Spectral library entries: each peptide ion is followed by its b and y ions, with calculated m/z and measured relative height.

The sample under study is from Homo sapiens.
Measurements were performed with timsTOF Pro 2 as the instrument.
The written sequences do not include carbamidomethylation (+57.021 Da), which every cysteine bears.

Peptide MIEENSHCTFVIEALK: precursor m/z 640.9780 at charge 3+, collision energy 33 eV
460.277 | 33% y4
573.361 | 100% y5
672.429 | 16% y6
709.858 | 57% y12++
774.380 | 54% y13++
838.901 | 71% y14++
895.443 | 77% y15++
920.545 | 58% y8
1217.635 | 27% y10

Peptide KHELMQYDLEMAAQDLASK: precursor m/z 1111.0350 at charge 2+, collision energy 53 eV
395.204 | 96% b3
639.328 | 42% b5
661.352 | 49% y6
732.389 | 52% y7
767.387 | 97% b6
803.426 | 59% y8
930.450 | 100% b7
1158.561 | 37% b9

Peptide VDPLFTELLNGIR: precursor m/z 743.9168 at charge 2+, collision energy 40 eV
215.103 | 27% b2
312.155 | 32% b3
345.224 | 19% y3
425.239 | 7% b4
459.267 | 27% y4
572.308 | 16% b5
572.352 | 52% y5
673.356 | 9% b6
685.436 | 48% y6
802.398 | 15% b7
814.478 | 44% y7
915.482 | 14% b8
915.526 | 100% y8
1028.566 | 10% b9
1062.594 | 59% y9
1175.678 | 33% y10
1199.631 | 5% b11
1272.731 | 10% y11

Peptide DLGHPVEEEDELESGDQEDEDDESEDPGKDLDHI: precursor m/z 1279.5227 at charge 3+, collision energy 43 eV
447.738 | 100% y8++
497.272 | 73% y4
612.299 | 67% y5
677.810 | 64% y12++
797.415 | 71% y7
894.468 | 80% y8
1009.495 | 87% y9
1184.465 | 66% b21++
1306.499 | 72% b23++
1609.624 | 40% y28++

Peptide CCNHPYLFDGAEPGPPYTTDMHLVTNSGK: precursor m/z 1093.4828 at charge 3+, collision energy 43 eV
572.170 | 47% b4
601.795 | 69% y11++
632.747 | 78% b10++
718.409 | 31% y7
830.904 | 99% y15++
855.468 | 71% y8
907.941 | 100% y17++
1101.536 | 67% y10
1207.466 | 31% b9
1264.487 | 67% b10
1303.631 | 44% y12
1335.525 | 23% b11
1464.567 | 51% b12
1563.747 | 5% y14

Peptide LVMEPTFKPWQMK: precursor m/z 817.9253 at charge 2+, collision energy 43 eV
278.153 | 64% y2
344.200 | 83% b3
473.243 | 100% b4
689.344 | 75% y5
817.439 | 66% y6
818.412 | 72% b7
946.507 | 53% b8
964.507 | 78% y7
1065.555 | 57% y8
1162.608 | 71% y9
1291.650 | 8% y10
1357.697 | 34% b11
1422.691 | 51% y11